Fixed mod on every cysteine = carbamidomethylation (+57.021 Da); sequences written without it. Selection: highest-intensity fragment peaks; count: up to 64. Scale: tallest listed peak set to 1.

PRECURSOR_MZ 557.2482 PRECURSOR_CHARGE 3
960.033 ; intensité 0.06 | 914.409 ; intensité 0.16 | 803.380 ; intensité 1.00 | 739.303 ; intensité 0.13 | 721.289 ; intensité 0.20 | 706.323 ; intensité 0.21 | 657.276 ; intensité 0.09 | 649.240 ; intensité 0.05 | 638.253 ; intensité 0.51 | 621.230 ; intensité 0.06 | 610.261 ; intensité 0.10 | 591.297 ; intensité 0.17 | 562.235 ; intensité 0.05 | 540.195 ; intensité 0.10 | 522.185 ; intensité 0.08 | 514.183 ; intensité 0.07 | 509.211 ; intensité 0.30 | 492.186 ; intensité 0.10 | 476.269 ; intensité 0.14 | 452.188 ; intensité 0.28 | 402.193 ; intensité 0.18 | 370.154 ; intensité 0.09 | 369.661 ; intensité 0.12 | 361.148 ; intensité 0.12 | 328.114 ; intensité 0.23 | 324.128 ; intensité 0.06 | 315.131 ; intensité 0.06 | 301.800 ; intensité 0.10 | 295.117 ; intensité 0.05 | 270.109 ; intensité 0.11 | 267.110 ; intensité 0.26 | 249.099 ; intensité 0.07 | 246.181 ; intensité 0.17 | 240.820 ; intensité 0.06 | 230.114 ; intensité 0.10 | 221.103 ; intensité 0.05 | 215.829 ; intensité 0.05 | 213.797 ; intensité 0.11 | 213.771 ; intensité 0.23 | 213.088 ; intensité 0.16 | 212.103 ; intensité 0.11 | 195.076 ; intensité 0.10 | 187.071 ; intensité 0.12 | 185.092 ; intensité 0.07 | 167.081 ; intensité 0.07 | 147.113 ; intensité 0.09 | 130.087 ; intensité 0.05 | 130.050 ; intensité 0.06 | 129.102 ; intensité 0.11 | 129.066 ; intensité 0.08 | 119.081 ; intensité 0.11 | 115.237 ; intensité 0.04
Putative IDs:
  HEGQGETQPDDTEVK (confidence 99%)
Modified residues: none
Matched intensity: 76%
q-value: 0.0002
Species: Mus musculus
Assignments: 147.113 (y1), 246.181 (y2), 476.269 (y4), 591.297 (y5), 706.323 (y6), 803.380 (y7), 402.193 (y7++), 267.110 (b2), 324.128 (b3), 452.188 (b4), 509.211 (b5), 638.253 (b6), 739.303 (b7), 370.154 (b7++), 129.102 (y1-H2O), 130.087 (y1-NH3), 914.409 (y8-NH3), 249.099 (b2-H2O), 492.186 (b5-NH3), 621.230 (b6-NH3), 721.289 (b7-H2O), 361.148 (b7-H2O++), 610.261 (a6), 185.092 (int(PD-CO)), 187.071 (int(EG)), 212.103 (int(TQ-H2O)), 213.088 (int(PD)), 230.114 (int(TQ)), 315.131 (int(EGQ)), 328.114 (int(PDD)), 657.276 (int(PDDTEV))

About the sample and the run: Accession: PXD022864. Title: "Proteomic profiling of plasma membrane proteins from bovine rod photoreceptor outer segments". Organisms in this study: Bos taurus and Mus musculus. Sample details: material: retina serial section; section number: 2. Protein digestion was performed with trypsin. Instrument: Q Exactive HF, HCD.